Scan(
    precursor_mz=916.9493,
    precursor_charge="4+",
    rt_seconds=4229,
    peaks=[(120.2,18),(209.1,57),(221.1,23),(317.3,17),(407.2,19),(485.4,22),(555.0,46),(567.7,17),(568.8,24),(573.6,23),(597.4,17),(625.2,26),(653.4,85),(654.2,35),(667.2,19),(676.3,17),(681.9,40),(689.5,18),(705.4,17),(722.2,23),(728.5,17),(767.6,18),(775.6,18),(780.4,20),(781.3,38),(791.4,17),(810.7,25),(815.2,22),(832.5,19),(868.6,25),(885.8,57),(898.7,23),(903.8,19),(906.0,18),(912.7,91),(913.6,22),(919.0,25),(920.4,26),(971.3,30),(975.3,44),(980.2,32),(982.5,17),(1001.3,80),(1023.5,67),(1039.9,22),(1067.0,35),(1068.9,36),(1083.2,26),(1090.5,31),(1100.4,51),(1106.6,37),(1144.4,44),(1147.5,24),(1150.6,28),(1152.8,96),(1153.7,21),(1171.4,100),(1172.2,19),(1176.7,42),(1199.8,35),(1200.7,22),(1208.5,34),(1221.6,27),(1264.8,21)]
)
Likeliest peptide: HAGTVMPGFTHLQSAQPVTFGHHC[Carbamidomethyl]LAYVEMLAR with an M+1 precursor (long shot) / HAGTVMPGFTHLQSAQPVTFGHHC[Carbamidomethyl]LAYVEMLAR[Deamidated] (long shot) / HAGTVMPGFTHLQSAQ[Deamidated]PVTFGHHC[Carbamidomethyl]LAYVEMLAR (long shot)
Measured neutral mass: 3663.768 Da (M+1 peak)
Fragment matches, assuming the first: 681.9 y11++; 1001.3 y17++; 1144.4 y20++ +SAQ; 1208.5 y21++ +Q; 1264.8 y22++ +L; 1023.5 y27+++; 1067.0 y28+++ +M; 1152.8 y31+++ +GTV; 209.1 b2 +HA; 597.4 b6; 568.8 b11++; 625.2 b12++ +L; 689.5 b13++ +Q; 832.5 b16++ +SAQ; 1083.2 b21++; 676.3 b7-H2O; 1221.6 a12; 1100.4 y19++ or y29+++; 120.2 immonium F

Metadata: Source organism: Methylorubrum extorquens PA1. The sample: strain: PA1; material: bacterial cells. Proteolytic enzyme: trypsin. The fragmentation method was HCD, and the measurements were made on Orbitrap Fusion. Low-resolution MS/MS; allow 0.5 m/z on fragment masses.